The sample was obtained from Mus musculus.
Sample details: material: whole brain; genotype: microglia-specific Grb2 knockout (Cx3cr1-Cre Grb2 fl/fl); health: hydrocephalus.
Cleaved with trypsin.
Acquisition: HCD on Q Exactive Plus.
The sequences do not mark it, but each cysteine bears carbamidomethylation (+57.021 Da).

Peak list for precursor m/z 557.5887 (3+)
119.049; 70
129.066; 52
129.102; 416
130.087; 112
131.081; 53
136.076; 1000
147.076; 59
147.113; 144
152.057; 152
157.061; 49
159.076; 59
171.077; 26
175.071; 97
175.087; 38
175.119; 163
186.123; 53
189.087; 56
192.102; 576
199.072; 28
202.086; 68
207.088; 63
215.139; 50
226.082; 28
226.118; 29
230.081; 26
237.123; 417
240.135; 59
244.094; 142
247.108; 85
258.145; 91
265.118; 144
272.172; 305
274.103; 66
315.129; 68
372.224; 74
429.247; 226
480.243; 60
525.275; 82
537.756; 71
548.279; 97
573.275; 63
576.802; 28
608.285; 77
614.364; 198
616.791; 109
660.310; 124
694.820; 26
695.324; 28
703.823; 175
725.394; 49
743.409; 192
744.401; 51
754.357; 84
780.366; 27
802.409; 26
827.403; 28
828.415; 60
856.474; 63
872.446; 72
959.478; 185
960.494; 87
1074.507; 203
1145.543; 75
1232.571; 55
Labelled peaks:
mz,ion
147.11,y1
372.22,y3
429.25,y4
614.36,y6
743.41,y7
872.45,y8
959.48,y9
480.24,y9(2+)
1074.51,y10
537.76,y10(2+)
1145.54,y11
573.28,y11(2+)
1232.57,y12
616.79,y12(2+)
660.31,y13(2+)
703.82,y14(2+)
265.12,b2
129.10,y1-H2O
130.09,y1-NH3
258.15,y2-NH3
725.39,y7-H2O
694.82,y14-H2O(2+)
247.11,b2-H2O
237.12,a2
131.08,int(SA-CO)
147.08,int(SS-CO)
157.06,int(SS-H2O)
159.08,int(SA)
171.08,int(TS-H2O)
175.07,int(SS)
186.12,int(GK)
189.09,int(TS)
226.12,int(PQ)
274.10,int(SAD)
136.08,imm. Y
695.32,y14-H2O(2+) 13C
Top hit: YTSSSADSEEGKGPQK (very high)
Mods: none
Chemical formula: C68H107N19O30
Monoisotopic mass: 1669.7431 Da
Precursor mass error: +0.7 ppm
Matched intensity: 66%
Bonds covered: 12 of 15
Protein: Teneurin-4 (Tenm4, Q3UHK6)
Location: 22-37
Organism: Mus musculus
Measured neutral mass: 1669.744 Da